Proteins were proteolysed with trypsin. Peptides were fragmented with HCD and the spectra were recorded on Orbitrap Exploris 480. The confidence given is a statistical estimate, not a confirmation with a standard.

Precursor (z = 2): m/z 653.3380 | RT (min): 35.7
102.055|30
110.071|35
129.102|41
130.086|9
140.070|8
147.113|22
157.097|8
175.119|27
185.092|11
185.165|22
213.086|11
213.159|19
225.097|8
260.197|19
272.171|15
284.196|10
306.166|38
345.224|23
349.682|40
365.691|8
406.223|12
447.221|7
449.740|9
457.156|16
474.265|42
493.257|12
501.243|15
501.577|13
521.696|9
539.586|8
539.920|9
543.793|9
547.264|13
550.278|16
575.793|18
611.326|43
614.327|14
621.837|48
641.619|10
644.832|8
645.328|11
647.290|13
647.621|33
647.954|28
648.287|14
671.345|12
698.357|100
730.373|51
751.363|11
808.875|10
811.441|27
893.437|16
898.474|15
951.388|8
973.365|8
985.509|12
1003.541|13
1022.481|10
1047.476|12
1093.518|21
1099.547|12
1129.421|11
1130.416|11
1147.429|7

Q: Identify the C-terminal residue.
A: That is arginine (R).

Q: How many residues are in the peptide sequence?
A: Peptide length = 11 residues.

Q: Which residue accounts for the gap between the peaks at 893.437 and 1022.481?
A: The gap is 129.044, which matches glutamate (E), residue mass 129.043.

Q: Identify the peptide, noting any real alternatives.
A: VLAEYPSHHPR
Posterior probability: 99%

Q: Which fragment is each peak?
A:
102.055,imm E
110.071,imm H
175.119,y1+
185.165,a2+
213.159,b2+
272.171,y2+
284.196,b3+
365.691,y6++
447.221,y7++
547.264,y9++
730.373,y6+
893.437,y7+
1022.481,y8+
1093.518,y9+

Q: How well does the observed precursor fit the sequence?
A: Expected m/z 653.3386; deviation -0.9 ppm.